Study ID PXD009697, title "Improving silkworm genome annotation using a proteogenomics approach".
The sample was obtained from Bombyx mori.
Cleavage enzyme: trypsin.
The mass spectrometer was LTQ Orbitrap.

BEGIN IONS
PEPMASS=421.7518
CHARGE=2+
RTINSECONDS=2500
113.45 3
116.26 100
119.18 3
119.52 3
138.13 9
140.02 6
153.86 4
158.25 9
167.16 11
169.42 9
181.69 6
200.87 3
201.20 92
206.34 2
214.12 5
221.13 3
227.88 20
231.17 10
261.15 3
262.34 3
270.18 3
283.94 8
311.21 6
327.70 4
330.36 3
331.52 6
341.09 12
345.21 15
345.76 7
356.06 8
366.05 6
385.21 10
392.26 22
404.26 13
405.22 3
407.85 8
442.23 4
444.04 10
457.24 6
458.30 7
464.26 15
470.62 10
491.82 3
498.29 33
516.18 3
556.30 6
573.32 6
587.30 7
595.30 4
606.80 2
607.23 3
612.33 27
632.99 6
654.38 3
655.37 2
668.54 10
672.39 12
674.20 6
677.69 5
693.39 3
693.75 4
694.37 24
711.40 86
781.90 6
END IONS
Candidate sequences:
- GLVDLNVL (99%)
Theoretical neutral mass: 841.4909 Da; Precursor error: -2.2 ppm; Protein: 27 kDa glycoprotein (Q8T113); Organism: Bombyx mori; Cleavage: one end was not made by the enzyme
Explained peaks: 231.17 -> y2; 345.21 -> y3; 458.30 -> y4; 573.32 -> y5; 672.39 -> y6; 270.18 -> b3; 385.21 -> b4; 498.29 -> b5; 612.33 -> b6; 711.40 -> b7; 556.30 -> y5-NH3; 654.38 -> y6-H2O; 655.37 -> y6-NH3; 595.30 -> b6-NH3; 693.39 -> b7-H2O; 694.37 -> b7-NH3; 442.23 -> int VDLN